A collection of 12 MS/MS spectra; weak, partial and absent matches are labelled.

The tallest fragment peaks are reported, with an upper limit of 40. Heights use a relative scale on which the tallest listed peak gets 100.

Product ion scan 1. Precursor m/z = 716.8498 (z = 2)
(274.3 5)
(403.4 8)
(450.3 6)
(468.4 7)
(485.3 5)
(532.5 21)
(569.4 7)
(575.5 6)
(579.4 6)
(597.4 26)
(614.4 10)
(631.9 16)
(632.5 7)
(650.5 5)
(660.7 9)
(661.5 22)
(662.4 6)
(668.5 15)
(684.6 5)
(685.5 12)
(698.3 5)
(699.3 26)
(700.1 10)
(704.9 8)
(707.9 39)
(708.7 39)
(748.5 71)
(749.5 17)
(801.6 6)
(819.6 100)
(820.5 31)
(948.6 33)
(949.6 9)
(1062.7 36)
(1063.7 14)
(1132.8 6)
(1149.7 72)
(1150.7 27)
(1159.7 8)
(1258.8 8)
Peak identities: 274.3 is y2, 403.4 is y3, 468.4 is b5-17, 485.3 is b5, 532.5 is y4, 575.5 is y10^2, 597.4 is b6-17, 614.4 is b6, 631.9 is y11^2, 660.7 is y12^2, 661.5 is y5, 662.4 is y5 M+1, 668.5 is b7-17, 685.5 is b7, 707.9 is parent-18^2, 748.5 is y6, 749.5 is y6 M+1, 801.6 is y7-18, 819.6 is y7, 820.5 is y7 M+1, 948.6 is y8, 949.6 is y8 M+1, 1062.7 is y9, 1063.7 is y9 M+1, 1132.8 is y10-17, 1149.7 is y10, 1150.7 is y10 M+1, 1159.7 is b11, 1258.8 is b12
Candidate peptides:
1. LGISNEASEEEVR (confident)
Chemical formula: C58H97N17O25

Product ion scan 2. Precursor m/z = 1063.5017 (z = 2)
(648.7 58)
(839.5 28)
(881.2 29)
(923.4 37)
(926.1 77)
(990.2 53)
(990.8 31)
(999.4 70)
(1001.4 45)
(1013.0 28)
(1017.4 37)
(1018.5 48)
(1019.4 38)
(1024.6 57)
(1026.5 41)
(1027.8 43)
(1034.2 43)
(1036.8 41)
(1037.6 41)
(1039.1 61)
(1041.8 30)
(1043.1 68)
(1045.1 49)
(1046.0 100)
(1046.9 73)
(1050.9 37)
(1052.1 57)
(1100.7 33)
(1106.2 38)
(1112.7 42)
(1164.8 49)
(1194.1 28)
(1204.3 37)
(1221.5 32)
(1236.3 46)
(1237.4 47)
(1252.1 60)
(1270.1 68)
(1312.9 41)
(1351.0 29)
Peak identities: 648.7 is y5, 1050.9 is y9, 1164.8 is y10, 1252.1 is y11
Candidate peptides:
1. DVQEGSTSASNSSEVWTTLK (tentative)

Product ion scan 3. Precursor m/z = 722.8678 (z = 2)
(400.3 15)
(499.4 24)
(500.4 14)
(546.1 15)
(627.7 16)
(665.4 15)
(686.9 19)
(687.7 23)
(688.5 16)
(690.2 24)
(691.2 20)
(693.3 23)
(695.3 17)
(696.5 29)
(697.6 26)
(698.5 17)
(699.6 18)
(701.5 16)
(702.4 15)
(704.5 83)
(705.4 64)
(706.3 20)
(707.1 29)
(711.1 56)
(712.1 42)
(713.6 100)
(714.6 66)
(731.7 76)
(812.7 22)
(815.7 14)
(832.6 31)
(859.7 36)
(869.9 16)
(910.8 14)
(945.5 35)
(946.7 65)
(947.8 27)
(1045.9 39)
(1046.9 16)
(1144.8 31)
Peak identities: 704.5 is y7, 832.6 is y8, 945.5 is y9
Candidate peptides:
1. LIDSAIQGADADQK (fairly confident)
Chemical formula: C60H101N17O24

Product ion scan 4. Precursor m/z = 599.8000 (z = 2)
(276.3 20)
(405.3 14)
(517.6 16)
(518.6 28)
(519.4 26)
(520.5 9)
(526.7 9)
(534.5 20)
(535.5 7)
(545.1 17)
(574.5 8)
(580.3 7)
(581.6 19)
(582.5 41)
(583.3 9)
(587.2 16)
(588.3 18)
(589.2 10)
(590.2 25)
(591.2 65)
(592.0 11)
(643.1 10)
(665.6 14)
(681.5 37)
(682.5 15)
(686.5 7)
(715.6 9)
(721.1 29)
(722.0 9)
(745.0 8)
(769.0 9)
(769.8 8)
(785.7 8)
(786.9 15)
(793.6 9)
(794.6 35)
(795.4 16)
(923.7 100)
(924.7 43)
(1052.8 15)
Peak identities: 276.3 is b2, 405.3 is b3, 517.6 is y8-18^2 or y4-17, 518.6 is b4, 526.7 is y8^2, 534.5 is y4, 535.5 is y4 M+1, 591.2 is parent-18^2, 665.6 is b5, 681.5 is y5, 682.5 is y5 M+1, 793.6 is b6, 794.6 is y6, 795.4 is y6 M+1, 923.7 is y7, 924.7 is y7 M+1, 1052.8 is b8
Candidate peptides:
1. FQELFQQMK (confident)
Chemical formula: C55H83N13O15S

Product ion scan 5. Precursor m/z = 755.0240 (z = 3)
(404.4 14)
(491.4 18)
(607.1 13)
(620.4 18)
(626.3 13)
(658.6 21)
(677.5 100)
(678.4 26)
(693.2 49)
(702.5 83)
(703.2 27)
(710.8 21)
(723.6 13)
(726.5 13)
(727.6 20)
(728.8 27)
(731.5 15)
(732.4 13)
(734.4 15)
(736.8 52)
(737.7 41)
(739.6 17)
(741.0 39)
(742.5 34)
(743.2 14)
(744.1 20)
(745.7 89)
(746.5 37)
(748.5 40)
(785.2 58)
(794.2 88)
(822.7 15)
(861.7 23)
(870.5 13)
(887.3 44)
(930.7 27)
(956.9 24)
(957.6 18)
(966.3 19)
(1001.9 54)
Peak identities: 404.4 is y4, 491.4 is y5, 620.4 is y6, 658.6 is b12^2, 677.5 is y7, 678.4 is y7 M+1, 731.5 is y8-17, 748.5 is y8, 794.2 is b15^2, 822.7 is b16^2, 861.7 is y9, 887.3 is b17^2, 930.7 is b18^2, 966.3 is b19^2, 1001.9 is b20^2
Candidate peptides:
1. DGSLNEIHYTNASLAGESAASR (fairly confident)
Chemical formula: C93H147N29O37

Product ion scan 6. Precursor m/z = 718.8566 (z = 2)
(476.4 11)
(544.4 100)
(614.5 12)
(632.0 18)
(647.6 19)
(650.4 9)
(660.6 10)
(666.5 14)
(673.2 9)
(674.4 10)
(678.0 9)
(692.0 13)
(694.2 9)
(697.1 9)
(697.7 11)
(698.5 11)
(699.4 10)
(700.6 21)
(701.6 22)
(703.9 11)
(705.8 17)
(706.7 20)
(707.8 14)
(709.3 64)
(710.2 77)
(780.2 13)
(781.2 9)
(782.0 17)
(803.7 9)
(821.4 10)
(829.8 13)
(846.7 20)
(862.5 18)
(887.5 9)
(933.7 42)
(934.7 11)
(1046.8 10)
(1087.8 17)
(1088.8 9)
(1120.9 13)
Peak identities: 476.4 is a5, 632.0 is y10^2, 660.6 is y5, 710.2 is parent-18^2, 933.7 is y7, 934.7 is y7 M+1
Candidate peptides:
1. SSSELSWEDLRK (fairly confident)
Chemical formula: C61H97N17O23

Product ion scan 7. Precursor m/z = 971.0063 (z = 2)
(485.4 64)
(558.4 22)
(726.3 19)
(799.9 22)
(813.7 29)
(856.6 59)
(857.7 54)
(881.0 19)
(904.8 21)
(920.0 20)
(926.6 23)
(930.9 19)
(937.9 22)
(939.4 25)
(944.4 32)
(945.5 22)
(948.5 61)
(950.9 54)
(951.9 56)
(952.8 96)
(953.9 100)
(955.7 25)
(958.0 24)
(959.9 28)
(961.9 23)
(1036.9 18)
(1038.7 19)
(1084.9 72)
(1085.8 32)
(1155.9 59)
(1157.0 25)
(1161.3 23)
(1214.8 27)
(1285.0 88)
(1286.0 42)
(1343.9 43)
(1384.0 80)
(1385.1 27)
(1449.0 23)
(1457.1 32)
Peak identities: 485.4 is y4, 558.4 is b5, 799.9 is y14^2, 856.6 is y7, 904.8 is y16-18^2, 952.8 is b9-18, 1084.9 is y9, 1155.9 is y10, 1157.0 is y10 M+1, 1214.8 is b11, 1285.0 is y11, 1286.0 is y11 M+1, 1343.9 is b12, 1384.0 is y12, 1385.1 is y12 M+1, 1457.1 is b13
Candidate peptides:
1. DLDDVVEALDEEIPIKK (confident)
Chemical formula: C85H141N19O32

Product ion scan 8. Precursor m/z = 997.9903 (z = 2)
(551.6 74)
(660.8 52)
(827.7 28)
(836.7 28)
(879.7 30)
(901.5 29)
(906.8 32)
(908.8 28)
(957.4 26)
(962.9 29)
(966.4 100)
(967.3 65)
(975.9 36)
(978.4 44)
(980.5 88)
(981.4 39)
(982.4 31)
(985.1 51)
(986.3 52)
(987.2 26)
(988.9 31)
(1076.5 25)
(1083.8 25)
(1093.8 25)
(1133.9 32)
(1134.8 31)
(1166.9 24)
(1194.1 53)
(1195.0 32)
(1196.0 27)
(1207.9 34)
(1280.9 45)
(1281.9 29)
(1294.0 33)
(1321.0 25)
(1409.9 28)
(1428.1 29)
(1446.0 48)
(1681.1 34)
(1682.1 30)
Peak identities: 901.5 is b9-18, 988.9 is parent-18^2, 1076.5 is y10, 1133.9 is y11, 1280.9 is y12, 1281.9 is y12 M+1, 1409.9 is y13, 1681.1 is b16, 1682.1 is b16 M+1
Candidate peptides:
1. NLADATEFGSAEFDVLPAK (fairly confident)
Chemical formula: C89H135N21O31

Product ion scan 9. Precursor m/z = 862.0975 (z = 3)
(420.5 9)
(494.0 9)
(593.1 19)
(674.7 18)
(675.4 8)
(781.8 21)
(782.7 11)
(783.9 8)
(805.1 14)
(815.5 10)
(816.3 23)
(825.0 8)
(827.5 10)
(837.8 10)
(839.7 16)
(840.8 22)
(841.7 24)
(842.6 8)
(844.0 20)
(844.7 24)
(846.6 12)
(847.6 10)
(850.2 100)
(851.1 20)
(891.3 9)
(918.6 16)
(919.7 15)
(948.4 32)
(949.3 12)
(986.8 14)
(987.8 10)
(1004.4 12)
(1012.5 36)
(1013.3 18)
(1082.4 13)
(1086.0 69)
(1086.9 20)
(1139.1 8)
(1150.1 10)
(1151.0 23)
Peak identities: 593.1 is y10^2, 674.7 is y11^2, 805.1 is b7 or y20^3, 840.8 is y14^2, 948.4 is y16^2, 1012.5 is y17^2, 1086.0 is y18^2, 1150.1 is y19^2
Candidate peptides:
1. GDIEFQDVDFAYPARPEVQIFK (fairly confident)
Chemical formula: C120H174N28O36

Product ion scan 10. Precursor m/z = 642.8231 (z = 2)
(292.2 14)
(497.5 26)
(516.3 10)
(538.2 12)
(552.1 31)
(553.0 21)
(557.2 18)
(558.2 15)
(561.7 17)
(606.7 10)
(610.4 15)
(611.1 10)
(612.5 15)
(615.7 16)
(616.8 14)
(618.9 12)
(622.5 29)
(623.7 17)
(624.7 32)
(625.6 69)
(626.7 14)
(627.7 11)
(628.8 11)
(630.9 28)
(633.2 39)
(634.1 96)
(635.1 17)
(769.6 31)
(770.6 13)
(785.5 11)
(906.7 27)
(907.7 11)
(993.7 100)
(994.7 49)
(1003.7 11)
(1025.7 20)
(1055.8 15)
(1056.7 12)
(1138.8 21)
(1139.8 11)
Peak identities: 292.2 is b2, 497.5 is y8^2, 516.3 is b4, 561.7 is y9^2, 622.5 is y5, 634.1 is parent-18^2, 769.6 is y6, 770.6 is y6 M+1, 906.7 is y7, 907.7 is y7 M+1, 993.7 is y8, 994.7 is y8 M+1, 1025.7 is b8, 1138.8 is b9, 1139.8 is b9 M+1
Candidate peptides:
1. YQSHFSQFIK (confident)
Chemical formula: C61H85N15O16

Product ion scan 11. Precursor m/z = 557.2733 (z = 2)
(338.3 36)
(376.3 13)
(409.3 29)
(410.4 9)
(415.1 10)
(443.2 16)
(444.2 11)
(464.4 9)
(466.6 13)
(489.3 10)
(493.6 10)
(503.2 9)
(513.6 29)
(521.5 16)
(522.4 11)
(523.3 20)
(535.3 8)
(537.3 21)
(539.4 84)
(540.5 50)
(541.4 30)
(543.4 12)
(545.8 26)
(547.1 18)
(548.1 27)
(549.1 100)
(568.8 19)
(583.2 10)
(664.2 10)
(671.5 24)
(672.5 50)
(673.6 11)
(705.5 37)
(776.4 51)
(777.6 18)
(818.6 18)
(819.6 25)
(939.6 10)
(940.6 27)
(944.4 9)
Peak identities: 338.3 is y2, 409.3 is y3, 410.4 is y3 M+1, 443.2 is b4, 466.6 is y7^2, 671.5 is y5, 705.5 is b6, 776.4 is b7, 818.6 is y6, 939.6 is b8
Candidate peptides:
1. (-17.03)-QAIFDFAYR (confident)
Chemical formula: C54H72N12O14

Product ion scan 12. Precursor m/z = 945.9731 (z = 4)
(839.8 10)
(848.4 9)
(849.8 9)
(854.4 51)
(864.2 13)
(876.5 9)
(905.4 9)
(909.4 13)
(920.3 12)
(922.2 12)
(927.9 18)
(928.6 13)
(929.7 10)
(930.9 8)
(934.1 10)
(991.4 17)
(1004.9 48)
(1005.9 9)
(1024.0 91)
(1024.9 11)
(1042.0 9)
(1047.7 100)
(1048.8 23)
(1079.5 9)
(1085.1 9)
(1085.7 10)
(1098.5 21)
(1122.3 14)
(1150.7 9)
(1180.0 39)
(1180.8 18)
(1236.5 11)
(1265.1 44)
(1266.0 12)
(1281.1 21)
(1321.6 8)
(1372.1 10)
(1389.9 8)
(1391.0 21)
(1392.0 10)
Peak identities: 1004.9 is y29^3, 1024.0 is y30^3, 1098.5 is y21^2, 1180.0 is y22^2, 1236.5 is y23^2 or b13-17, 1265.1 is y24^2
Candidate peptides:
1. IASEQIAGPTATLGIYVDSGSIHEDASNSGATHLLER (fairly confident)
Chemical formula: C161H258N46O59

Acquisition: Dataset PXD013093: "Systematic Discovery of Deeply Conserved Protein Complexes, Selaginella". Sample species: Selaginella moellendorffii. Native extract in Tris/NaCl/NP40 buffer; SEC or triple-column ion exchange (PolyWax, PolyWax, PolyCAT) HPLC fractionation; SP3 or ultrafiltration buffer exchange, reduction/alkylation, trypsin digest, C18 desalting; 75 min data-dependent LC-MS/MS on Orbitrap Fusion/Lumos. The proteins were cleaved with trypsin. The instrument used was Orbitrap Fusion Lumos. Fragment masses are of low resolution, good to about 0.5 m/z.